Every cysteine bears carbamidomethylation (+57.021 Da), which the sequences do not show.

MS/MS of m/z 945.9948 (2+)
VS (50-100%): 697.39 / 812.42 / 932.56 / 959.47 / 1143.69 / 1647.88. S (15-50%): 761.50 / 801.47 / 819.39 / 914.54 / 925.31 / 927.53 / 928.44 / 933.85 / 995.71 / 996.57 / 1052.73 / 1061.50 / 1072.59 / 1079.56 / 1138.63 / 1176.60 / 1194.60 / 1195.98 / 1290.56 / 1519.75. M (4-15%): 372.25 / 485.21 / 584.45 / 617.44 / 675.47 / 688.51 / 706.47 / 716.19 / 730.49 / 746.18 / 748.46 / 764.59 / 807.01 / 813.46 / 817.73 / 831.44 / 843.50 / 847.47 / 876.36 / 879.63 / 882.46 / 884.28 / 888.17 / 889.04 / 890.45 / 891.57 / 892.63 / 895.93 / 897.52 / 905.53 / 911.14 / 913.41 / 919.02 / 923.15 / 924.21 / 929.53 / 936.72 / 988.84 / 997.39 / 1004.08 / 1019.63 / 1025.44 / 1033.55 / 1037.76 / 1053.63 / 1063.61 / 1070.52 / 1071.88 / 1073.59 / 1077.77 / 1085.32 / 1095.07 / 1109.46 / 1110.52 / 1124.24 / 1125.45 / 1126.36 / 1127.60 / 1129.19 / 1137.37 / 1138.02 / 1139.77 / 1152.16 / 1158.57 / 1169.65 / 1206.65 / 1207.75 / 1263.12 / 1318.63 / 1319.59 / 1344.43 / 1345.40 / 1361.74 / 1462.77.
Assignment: ISDITAFALFDPDIQPK, probability 0.99
Elemental formula: C88H135N19O27
Theoretical neutral mass: 1889.9775 Da
Error: -1.3 ppm
Bond coverage: 11 of 16
Explained peaks: 372.25 is y3+, 485.21 is y4+, 697.39 is y6+, 748.46 is b7+, 801.47 is b8-H2O+, 812.42 is y7+, 813.46 is y7+ isotope, 819.39 is b8+, 914.54 is b9-H2O+, 932.56 is b9+, 959.47 is y8+, 1061.50 is b10-H2O+, 1072.59 is y9+, 1073.59 is y9+ isotope, 1079.56 is b10+, 1143.69 is y10+, 1176.60 is b11-H2O+, 1194.60 is b11+, 1290.56 is y11+, 1361.74 is y12+, 1462.77 is y13+, 1519.75 is b14+, 1647.88 is b15+

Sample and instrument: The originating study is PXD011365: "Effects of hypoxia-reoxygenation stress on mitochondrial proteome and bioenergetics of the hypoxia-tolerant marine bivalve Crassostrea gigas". The sample was sourced from Magallana gigas. Sample details: material: gill mitochondria; extract: phosphoprotein-enriched mitochondrial proteins. The digestion used trypsin. Fragment m/z values are accurate only to about 0.5.